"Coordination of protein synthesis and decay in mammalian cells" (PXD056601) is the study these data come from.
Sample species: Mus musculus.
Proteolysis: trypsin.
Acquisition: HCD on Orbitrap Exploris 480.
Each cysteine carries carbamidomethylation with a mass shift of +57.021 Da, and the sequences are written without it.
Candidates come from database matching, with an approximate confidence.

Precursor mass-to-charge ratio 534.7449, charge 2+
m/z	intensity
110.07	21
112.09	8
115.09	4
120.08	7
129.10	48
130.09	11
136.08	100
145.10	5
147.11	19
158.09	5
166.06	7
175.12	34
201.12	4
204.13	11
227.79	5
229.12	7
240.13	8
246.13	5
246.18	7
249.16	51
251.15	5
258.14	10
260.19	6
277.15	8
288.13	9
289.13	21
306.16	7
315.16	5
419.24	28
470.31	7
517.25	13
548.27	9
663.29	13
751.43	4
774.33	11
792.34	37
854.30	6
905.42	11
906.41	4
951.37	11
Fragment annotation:
m/z 147.11: y1+
m/z 204.13: y2+
m/z 548.27: y5+
m/z 663.29: y6+
m/z 792.34: y7+
m/z 905.42: y8+
m/z 277.15: b2+
m/z 129.10: y1-H2O+
m/z 130.09: y1-NH3+
m/z 315.16: y3-NH3+
m/z 774.33: y7-H2O+
m/z 249.16: a2+
m/z 136.08: Y immonium
Shortlist:
1) YLEDESQGK (prob. 99%)
Mods: none
Monoisotopic mass: 1067.4771 Da
Precursor error: -1.8 ppm
Bonds covered: 6 of 8
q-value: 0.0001
Measured neutral mass: 1067.475 Da
Residues whose order the peaks leave open: E5-Q7